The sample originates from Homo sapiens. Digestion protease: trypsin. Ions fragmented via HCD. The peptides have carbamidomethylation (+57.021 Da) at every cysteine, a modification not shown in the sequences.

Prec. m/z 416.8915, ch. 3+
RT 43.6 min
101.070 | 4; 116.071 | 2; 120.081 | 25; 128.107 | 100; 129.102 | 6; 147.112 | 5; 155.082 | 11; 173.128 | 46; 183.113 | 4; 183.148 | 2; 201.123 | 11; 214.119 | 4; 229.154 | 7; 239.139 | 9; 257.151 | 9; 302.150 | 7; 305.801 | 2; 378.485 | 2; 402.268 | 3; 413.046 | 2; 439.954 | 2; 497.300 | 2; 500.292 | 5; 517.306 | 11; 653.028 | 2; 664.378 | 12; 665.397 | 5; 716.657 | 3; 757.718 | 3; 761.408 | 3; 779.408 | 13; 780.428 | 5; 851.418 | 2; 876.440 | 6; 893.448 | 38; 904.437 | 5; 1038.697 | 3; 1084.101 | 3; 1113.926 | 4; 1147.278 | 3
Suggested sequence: [+42.0106]-LTVNDFVRDK
ID confidence: firm, 99%
Competing matches: none close
Molecular formula: C55H89N15O18
Theoretical neutral mass: 1247.6510 Da
Intensity explained: 79%
Order not shown by the fragments: L1-T2, V7-D9
Fragment ions: 120.081 -> Imm-F | 128.107 -> a1 | 129.102 -> y1-H2O | 147.112 -> y1 | 173.128 -> internal TV-CO | 183.113 -> internal TV-H2O | 201.123 -> internal TV | 214.119 -> internal VN | 229.154 -> a2 | 239.139 -> b2-H2O | 257.151 -> b2 | 500.292 -> y4-NH3 | 517.306 -> y4 | 664.378 -> y5 | 761.408 -> y6-H2O | 779.408 -> y6 | 893.448 -> y7